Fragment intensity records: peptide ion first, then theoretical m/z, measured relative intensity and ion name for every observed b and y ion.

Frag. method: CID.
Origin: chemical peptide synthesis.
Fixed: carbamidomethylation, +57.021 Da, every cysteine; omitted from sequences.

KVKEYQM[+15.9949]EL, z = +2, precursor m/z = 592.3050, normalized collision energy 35
moz:526.758 | height:100.00 | id:b8^2+
moz:536.238 | height:63.23 | id:y4
moz:1055.508 | height:60.30 | id:y8
moz:776.430 | height:45.58 | id:b6
moz:956.439 | height:36.77 | id:y7
moz:408.180 | height:30.88 | id:y3
moz:923.466 | height:30.88 | id:b7
moz:648.372 | height:23.54 | id:b5
moz:485.308 | height:22.06 | id:b4
moz:243.158 | height:19.12 | id:b4^2+
moz:528.258 | height:17.65 | id:y8^2+
moz:699.302 | height:17.65 | id:y5
moz:356.266 | height:16.17 | id:b3
moz:462.236 | height:10.30 | id:b7^2+
moz:228.171 | height:8.83 | id:b2
moz:828.344 | height:8.83 | id:y6
moz:261.145 | height:5.88 | id:y2
moz:478.723 | height:5.88 | id:y7^2+
moz:1052.508 | height:2.94 | id:b8

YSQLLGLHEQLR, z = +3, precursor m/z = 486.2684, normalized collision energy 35
moz:647.367 | height:100.00 | id:y11^2+
moz:603.851 | height:79.00 | id:y10^2+
moz:426.738 | height:68.02 | id:y7^2+
moz:539.822 | height:58.98 | id:y9^2+
moz:251.103 | height:24.00 | id:b2
moz:341.685 | height:18.01 | id:y5^2+
moz:605.329 | height:10.00 | id:b5
moz:545.304 | height:9.00 | id:y4
moz:398.227 | height:8.00 | id:y6^2+
moz:379.161 | height:7.00 | id:b3
moz:682.363 | height:7.00 | id:y5
moz:416.262 | height:4.00 | id:y3
moz:175.119 | height:2.00 | id:y1
moz:288.203 | height:2.00 | id:y2
moz:492.245 | height:2.00 | id:b4
moz:852.469 | height:2.00 | id:y7
moz:662.351 | height:1.00 | id:b6

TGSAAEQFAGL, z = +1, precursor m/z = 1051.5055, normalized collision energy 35
moz:863.389 | height:100.00 | id:b9
moz:792.352 | height:52.69 | id:b8
moz:920.411 | height:39.79 | id:b10
moz:645.284 | height:23.66 | id:b7
moz:535.287 | height:12.90 | id:y5
moz:517.225 | height:11.83 | id:b6
moz:735.367 | height:8.60 | id:y7
moz:664.330 | height:7.53 | id:y6
moz:806.404 | height:6.45 | id:y8
moz:893.436 | height:6.45 | id:y9
moz:388.183 | height:2.15 | id:b5
moz:407.229 | height:2.15 | id:y4
moz:950.458 | height:1.07 | id:y10

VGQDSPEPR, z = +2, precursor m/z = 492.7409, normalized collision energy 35
moz:414.696 | height:100.00 | id:y7^2+
moz:272.172 | height:90.92 | id:y2
moz:585.299 | height:81.84 | id:y5
moz:700.326 | height:75.78 | id:y6
moz:175.119 | height:63.62 | id:y1
moz:400.183 | height:60.60 | id:b4
moz:498.267 | height:45.46 | id:y4
moz:285.156 | height:42.43 | id:b3
moz:713.310 | height:30.30 | id:b7
moz:810.363 | height:30.30 | id:b8
moz:443.207 | height:27.27 | id:y8^2+
moz:487.215 | height:24.24 | id:b5
moz:885.406 | height:24.24 | id:y8
moz:401.214 | height:15.15 | id:y3
moz:828.385 | height:15.15 | id:y7
moz:157.097 | height:9.09 | id:b2
moz:584.267 | height:6.06 | id:b6

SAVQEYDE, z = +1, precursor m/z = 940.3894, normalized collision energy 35
moz:793.336 | height:100.00 | id:b7
moz:678.309 | height:60.01 | id:b6
moz:515.246 | height:23.00 | id:b5
moz:683.252 | height:17.00 | id:y5
moz:555.193 | height:10.00 | id:y4
moz:386.203 | height:9.00 | id:b4
moz:426.151 | height:4.00 | id:y3

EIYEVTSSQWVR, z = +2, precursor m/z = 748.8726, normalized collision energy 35
moz:863.437 | height:100.00 | id:y7
moz:684.351 | height:98.73 | id:y11^2+
moz:675.357 | height:63.77 | id:y5
moz:762.389 | height:51.27 | id:y6
moz:634.308 | height:47.51 | id:b5
moz:627.809 | height:39.99 | id:y10^2+
moz:735.356 | height:38.75 | id:b6
moz:962.505 | height:38.75 | id:y8
moz:460.267 | height:27.49 | id:y3
moz:588.325 | height:27.49 | id:y4
moz:1322.626 | height:25.00 | id:b11
moz:1223.558 | height:18.75 | id:b10
moz:1254.611 | height:18.75 | id:y10
moz:535.240 | height:17.50 | id:b4
moz:1037.479 | height:17.50 | id:b9
moz:1091.548 | height:16.25 | id:y9
moz:822.388 | height:15.00 | id:b7
moz:274.187 | height:12.50 | id:y2
moz:909.420 | height:11.25 | id:b8
moz:546.278 | height:6.25 | id:y9^2+
moz:406.197 | height:5.00 | id:b3
moz:432.222 | height:5.00 | id:y7^2+
moz:481.756 | height:5.00 | id:y8^2+
moz:243.134 | height:3.75 | id:b2
moz:1367.695 | height:3.75 | id:y11
moz:381.698 | height:2.50 | id:y6^2+

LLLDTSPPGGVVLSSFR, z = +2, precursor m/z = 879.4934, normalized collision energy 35
moz:1115.621 | height:100.00 | id:y11
moz:643.366 | height:17.00 | id:b6
moz:1202.653 | height:17.00 | id:y12
moz:558.314 | height:13.00 | id:y11^2+
moz:766.409 | height:7.00 | id:y15^2+
moz:1018.568 | height:7.00 | id:y10
moz:496.251 | height:6.00 | id:y4
moz:609.336 | height:5.00 | id:y5
moz:1303.700 | height:5.00 | id:y13
moz:708.404 | height:4.00 | id:y6
moz:1418.727 | height:4.00 | id:y14
moz:409.219 | height:3.00 | id:y3
moz:455.286 | height:3.00 | id:b4
moz:556.334 | height:3.00 | id:b5
moz:1149.651 | height:3.00 | id:b12
moz:1262.735 | height:3.00 | id:b13
moz:709.867 | height:2.00 | id:y14^2+
moz:864.494 | height:2.00 | id:y8
moz:1050.583 | height:2.00 | id:b11
moz:740.419 | height:1.00 | id:b7
moz:807.472 | height:1.00 | id:y7
moz:921.515 | height:1.00 | id:y9
moz:1349.767 | height:1.00 | id:b14

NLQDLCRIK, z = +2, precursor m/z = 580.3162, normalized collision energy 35
moz:804.440 | height:100.00 | id:y6
moz:689.413 | height:91.99 | id:y5
moz:932.498 | height:85.01 | id:y7
moz:466.753 | height:79.98 | id:y7^2+
moz:1013.520 | height:40.99 | id:b8
moz:523.295 | height:37.01 | id:y8^2+
moz:471.220 | height:29.00 | id:b4
moz:900.436 | height:25.00 | id:b7
moz:228.134 | height:21.00 | id:b2
moz:416.298 | height:21.00 | id:y3
moz:356.193 | height:18.01 | id:b3
moz:450.721 | height:16.00 | id:b7^2+
moz:576.329 | height:13.00 | id:y4
moz:507.263 | height:9.00 | id:b8^2+
moz:260.197 | height:6.00 | id:y2
moz:288.668 | height:6.00 | id:y4^2+
moz:345.210 | height:5.00 | id:y5^2+
moz:402.723 | height:3.00 | id:y6^2+
moz:744.334 | height:3.00 | id:b6

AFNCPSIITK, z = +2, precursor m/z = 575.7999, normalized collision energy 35
moz:658.413 | height:100.00 | id:y6
moz:466.747 | height:89.01 | id:y8^2+
moz:932.487 | height:52.00 | id:y8
moz:818.444 | height:39.99 | id:y7
moz:493.186 | height:35.01 | id:b4
moz:540.281 | height:20.00 | id:y9^2+
moz:361.245 | height:16.00 | id:y3
moz:561.361 | height:16.00 | id:y5
moz:903.439 | height:14.00 | id:b8
moz:790.355 | height:12.00 | id:b7
moz:219.113 | height:11.00 | id:b2
moz:248.160 | height:11.00 | id:y2
moz:1004.487 | height:10.00 | id:b9
moz:333.156 | height:9.00 | id:b3
moz:474.329 | height:6.00 | id:y4
moz:590.239 | height:3.00 | id:b5
moz:677.271 | height:3.00 | id:b6
moz:329.710 | height:2.00 | id:y6^2+
moz:409.726 | height:2.00 | id:y7^2+

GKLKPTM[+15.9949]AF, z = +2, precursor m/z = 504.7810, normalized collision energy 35
moz:422.241 | height:100.00 | id:b8^2+
moz:582.259 | height:85.01 | id:y5
moz:823.438 | height:66.02 | id:y7
moz:427.303 | height:56.01 | id:b4
moz:710.354 | height:34.01 | id:y6
moz:186.124 | height:33.01 | id:b2
moz:772.439 | height:29.00 | id:b7
moz:299.208 | height:25.00 | id:b3
moz:386.723 | height:18.01 | id:b7^2+
moz:237.123 | height:17.00 | id:y2
moz:166.086 | height:15.00 | id:y1
moz:843.476 | height:12.00 | id:b8
moz:384.159 | height:7.00 | id:y3
moz:476.270 | height:5.00 | id:y8^2+
moz:625.403 | height:4.00 | id:b6
moz:485.206 | height:2.00 | id:y4
moz:524.355 | height:2.00 | id:b5

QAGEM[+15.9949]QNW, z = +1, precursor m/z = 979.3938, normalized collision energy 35
moz:775.304 | height:100.00 | id:b7
moz:780.298 | height:100.00 | id:y6
moz:594.234 | height:62.06 | id:y4
moz:533.202 | height:44.82 | id:b5
moz:661.261 | height:37.94 | id:b6
moz:723.277 | height:34.47 | id:y5
moz:447.199 | height:31.03 | id:y3
moz:851.335 | height:27.59 | id:y7
moz:386.167 | height:6.90 | id:b4

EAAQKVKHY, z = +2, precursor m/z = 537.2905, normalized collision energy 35
moz:528.278 | height:100.00 | id:b5
moz:319.140 | height:17.00 | id:y2
moz:447.235 | height:15.00 | id:y3
moz:627.346 | height:11.00 | id:b6
moz:437.251 | height:7.00 | id:y7^2+
moz:674.398 | height:4.00 | id:y5
moz:755.441 | height:3.00 | id:b7
moz:272.124 | height:2.00 | id:b3
moz:401.732 | height:2.00 | id:y6^2+
moz:892.500 | height:2.00 | id:b8
moz:802.457 | height:1.00 | id:y6